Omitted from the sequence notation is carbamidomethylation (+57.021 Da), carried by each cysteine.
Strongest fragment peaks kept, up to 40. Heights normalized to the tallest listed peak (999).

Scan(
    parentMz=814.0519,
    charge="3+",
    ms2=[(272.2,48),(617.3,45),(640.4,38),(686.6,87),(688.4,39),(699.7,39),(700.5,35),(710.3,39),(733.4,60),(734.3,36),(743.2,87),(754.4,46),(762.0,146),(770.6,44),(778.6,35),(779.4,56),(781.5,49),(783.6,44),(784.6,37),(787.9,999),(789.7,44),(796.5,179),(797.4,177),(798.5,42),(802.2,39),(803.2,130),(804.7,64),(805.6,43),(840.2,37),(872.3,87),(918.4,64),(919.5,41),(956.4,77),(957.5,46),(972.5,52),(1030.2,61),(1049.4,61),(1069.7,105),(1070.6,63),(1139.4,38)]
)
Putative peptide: RIEFEQDPNNQIM(+15.99)VTEDFAK - 90%
PTMs: oxidation on M13; Monoisotopic mass: 2439.1376 Da; Bonds covered: 5 of 19; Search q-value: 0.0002; Source protein: Coiled-coil-helix-coiled-coil-helix domain-containing protein 3, mitochondrial (A0A8W8MPJ6); Residues: 9-28
Ion assignments: 686.6 [b11^2]; 710.3 [y6]; 743.2 [b12^2]; 762.0 [y13^2]; 803.2 [b6]; 918.4 [b7]; 919.5 [b7 13C]; 956.4 [y8]; 957.5 [y8 13C]; 1069.7 [y9]; 1070.6 [y9 13C]

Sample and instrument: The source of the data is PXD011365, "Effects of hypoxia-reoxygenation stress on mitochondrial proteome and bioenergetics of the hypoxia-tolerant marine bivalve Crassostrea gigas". Sample source (organism): Magallana gigas. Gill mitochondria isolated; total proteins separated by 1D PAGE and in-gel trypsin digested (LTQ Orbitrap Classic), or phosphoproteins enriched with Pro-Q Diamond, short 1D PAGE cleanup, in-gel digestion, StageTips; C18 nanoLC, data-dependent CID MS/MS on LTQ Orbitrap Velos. Experimental condition: material: gill mitochondria; extract: phosphoprotein-enriched mitochondrial proteins. The digesting enzyme was trypsin. Fragment masses are of low resolution, good to about 0.5 m/z.